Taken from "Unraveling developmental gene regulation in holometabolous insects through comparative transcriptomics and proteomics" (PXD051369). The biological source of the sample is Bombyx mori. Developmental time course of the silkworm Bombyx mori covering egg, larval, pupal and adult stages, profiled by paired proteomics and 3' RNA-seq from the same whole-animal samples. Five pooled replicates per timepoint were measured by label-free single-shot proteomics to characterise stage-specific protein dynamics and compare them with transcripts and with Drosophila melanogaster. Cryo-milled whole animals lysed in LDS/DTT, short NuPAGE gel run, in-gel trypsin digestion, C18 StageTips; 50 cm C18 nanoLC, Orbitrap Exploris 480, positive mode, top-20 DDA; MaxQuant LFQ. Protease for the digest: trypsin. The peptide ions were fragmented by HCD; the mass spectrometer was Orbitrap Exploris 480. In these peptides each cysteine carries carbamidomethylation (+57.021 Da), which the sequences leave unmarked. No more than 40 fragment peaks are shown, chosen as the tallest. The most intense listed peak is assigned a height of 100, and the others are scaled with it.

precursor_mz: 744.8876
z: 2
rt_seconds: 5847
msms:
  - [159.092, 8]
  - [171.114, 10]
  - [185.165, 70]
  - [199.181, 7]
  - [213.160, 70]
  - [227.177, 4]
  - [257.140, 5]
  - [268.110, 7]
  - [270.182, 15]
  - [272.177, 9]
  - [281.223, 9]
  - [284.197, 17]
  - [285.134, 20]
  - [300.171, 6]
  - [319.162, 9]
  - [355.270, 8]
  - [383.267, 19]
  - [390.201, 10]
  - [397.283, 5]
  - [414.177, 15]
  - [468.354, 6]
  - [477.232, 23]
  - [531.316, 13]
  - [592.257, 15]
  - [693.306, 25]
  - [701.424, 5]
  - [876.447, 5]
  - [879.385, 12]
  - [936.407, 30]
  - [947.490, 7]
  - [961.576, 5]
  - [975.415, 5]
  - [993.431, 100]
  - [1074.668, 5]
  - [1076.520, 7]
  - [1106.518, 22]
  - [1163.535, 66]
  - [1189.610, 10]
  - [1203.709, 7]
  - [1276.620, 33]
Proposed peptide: VLLGLGGWTDSAGDK
Conf.: 0.99
PTMs: none
Elemental formula: C66H105N17O22
Precursor mass error: -0.9 ppm
Bond coverage: 11 of 14
Source protein: Chitinase-related protein 1 (BmChiR1, Q9BLI6)
Location: 708-722
Species: Bombyx mori
Observed mass: 1487.761 Da
Order not shown by the fragments: V1-L2, G13-K15
Annotation: 319.162 = y3 +GDK; 390.201 = y4 +A; 477.232 = y5 +S; 592.257 = y6 +D; 693.306 = y7 +T; 879.385 = y8 +W; 936.407 = y9 +G; 993.431 = y10 +G; 1106.518 = y11 +L; 1163.535 = y12 +G; 1276.620 = y13 +L; 213.160 = b2 +VL; 383.267 = b4 +LG; 975.415 = y10-H2O; 185.165 = a2; 355.270 = a4; 171.114 = internal LG; 199.181 = internal LL-CO; 227.177 = internal LL; 284.197 = internal LLG; 397.283 = internal LLGL; 159.092 = immonium W